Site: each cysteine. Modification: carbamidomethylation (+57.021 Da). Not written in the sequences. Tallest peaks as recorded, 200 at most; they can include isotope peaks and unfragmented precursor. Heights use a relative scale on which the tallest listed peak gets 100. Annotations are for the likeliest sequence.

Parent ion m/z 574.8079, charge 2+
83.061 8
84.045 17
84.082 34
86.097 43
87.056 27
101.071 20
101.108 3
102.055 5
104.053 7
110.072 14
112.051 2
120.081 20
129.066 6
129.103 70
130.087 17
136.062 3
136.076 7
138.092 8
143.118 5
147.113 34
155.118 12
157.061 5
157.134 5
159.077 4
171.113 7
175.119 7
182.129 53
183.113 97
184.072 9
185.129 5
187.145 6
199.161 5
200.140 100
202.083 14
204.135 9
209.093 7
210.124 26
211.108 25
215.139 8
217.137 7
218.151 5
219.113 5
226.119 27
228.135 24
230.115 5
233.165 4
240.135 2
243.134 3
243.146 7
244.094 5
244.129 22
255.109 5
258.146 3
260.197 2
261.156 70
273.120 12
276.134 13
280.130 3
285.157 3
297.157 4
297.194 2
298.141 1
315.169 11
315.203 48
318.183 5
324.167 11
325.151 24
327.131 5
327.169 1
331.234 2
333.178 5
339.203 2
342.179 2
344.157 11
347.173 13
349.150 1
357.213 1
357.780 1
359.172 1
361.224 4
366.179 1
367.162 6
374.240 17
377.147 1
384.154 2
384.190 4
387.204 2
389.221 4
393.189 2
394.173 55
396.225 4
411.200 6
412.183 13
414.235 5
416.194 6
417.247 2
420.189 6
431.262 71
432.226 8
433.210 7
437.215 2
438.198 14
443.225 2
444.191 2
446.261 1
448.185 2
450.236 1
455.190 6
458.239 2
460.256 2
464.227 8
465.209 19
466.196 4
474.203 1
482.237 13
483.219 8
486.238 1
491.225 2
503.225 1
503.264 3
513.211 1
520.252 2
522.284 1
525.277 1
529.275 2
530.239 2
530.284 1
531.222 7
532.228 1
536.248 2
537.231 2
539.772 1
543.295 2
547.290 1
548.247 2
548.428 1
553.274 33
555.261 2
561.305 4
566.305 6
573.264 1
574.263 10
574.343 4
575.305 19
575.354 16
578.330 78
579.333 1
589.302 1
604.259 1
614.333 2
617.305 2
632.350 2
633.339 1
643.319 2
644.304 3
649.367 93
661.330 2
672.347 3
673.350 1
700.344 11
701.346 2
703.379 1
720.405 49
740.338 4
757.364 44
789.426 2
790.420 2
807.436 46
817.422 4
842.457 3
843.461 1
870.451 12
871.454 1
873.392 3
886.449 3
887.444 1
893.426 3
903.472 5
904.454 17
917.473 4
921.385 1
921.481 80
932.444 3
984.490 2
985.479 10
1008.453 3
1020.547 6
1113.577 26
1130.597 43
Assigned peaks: 147.113 -> y1 | 261.156 -> y2 | 374.240 -> y3 | 431.262 -> y4 | 578.330 -> y5 | 649.367 -> y6 | 720.405 -> y7 | 807.436 -> y8 | 921.481 -> y9 | 1020.547 -> y10 | 228.135 -> b2 | 342.179 -> b3 | 129.103 -> y1-H2O | 130.087 -> y1-NH3 | 243.146 -> y2-H2O | 244.129 -> y2-NH3 | 357.213 -> y3-NH3 | 414.235 -> y4-NH3 | 561.305 -> y5-NH3 | 703.379 -> y7-NH3 | 789.426 -> y8-H2O | 903.472 -> y9-H2O | 904.454 -> y9-NH3 | 210.124 -> b2-H2O | 211.108 -> b2-NH3 | 324.167 -> b3-H2O | 325.151 -> b3-NH3 | 411.200 -> b4-H2O | 412.183 -> b4-NH3 | 482.237 -> b5-H2O | 483.219 -> b5-NH3 | 553.274 -> b6-H2O | 700.344 -> b7-H2O | 757.364 -> b8-H2O | 870.451 -> b9-H2O | 984.490 -> b10-H2O | 985.479 -> b10-NH3 | 101.071 -> a1 | 200.140 -> a2 | 143.118 -> internal GL-CO | 159.077 -> internal SA | 171.113 -> internal GL | 184.072 -> internal NS-H2O | 202.083 -> internal NS | 219.113 -> internal AF | 230.115 -> internal SAA | 255.109 -> internal NSA-H2O | 273.120 -> internal NSA | 276.134 -> internal AFG | 285.157 -> internal GLN | 318.183 -> internal FGL | 344.157 -> internal NSAA | 347.173 -> internal AAFG | 389.221 -> internal AFGL | 432.226 -> internal FGLN | 84.045 -> imm Q-NH3 | 84.082 -> imm K-NH3 | 86.097 -> imm L/I | 87.056 -> imm N | 101.108 -> imm K | 120.081 -> imm F | 579.333 -> y5 isotope | 701.346 -> b7-H2O isotope | 871.454 -> b9-H2O isotope
Peptide: QVNSAAFGLNK (very high)
Mods: none
Molecular formula: C50H81N15O16
Matched intensity: 63%
Backbone bonds with an ion: 10 of 10
Residues whose order the peaks leave open: none

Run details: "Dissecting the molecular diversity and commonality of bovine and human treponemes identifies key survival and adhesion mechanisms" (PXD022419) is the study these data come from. The proteins were cleaved with trypsin. Instrument of acquisition: Q Exactive.